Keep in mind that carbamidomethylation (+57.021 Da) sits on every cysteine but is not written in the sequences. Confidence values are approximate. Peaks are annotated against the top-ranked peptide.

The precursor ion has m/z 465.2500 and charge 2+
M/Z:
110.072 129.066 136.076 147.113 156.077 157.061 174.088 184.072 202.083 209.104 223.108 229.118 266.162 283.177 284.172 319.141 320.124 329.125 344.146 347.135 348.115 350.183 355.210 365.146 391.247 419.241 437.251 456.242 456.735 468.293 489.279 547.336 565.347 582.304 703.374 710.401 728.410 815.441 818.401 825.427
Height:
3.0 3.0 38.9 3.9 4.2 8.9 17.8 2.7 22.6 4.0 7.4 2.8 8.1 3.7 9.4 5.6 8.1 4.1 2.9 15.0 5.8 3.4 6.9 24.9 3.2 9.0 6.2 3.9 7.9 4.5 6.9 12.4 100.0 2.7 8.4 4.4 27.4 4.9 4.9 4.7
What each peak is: 147.113 -> y1+ +K, 284.172 -> y2+ +H, 355.210 -> y3+ +A, 468.293 -> y4+ +L, 565.347 -> y5+ +P, 283.177 -> y5++, 728.410 -> y6+ +Y, 815.441 -> y7+ +S, 202.083 -> b2+ +NS, 365.146 -> b3+ +Y, 266.162 -> y2-H2O+, 184.072 -> b2-H2O+, 347.135 -> b3-H2O+, 348.115 -> b3-NH3+, 174.088 -> a2+, 456.242 -> parent-H2O++, 456.735 -> parent-NH3++, 209.104 -> AH internal, 419.241 -> PLAH internal, 110.072 -> imm(H), 136.076 -> imm(Y)
Best candidate: NSYPLAHK (90%)
Modifications: none
Elemental formula: C42H64N12O12
Precursor error: +9.4 ppm
Matched intensity: 76%
Bond coverage: 7 of 7
Taxon: Homo sapiens
Order not shown by the fragments: none

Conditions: Source species: Homo sapiens. The fragments were produced by HCD.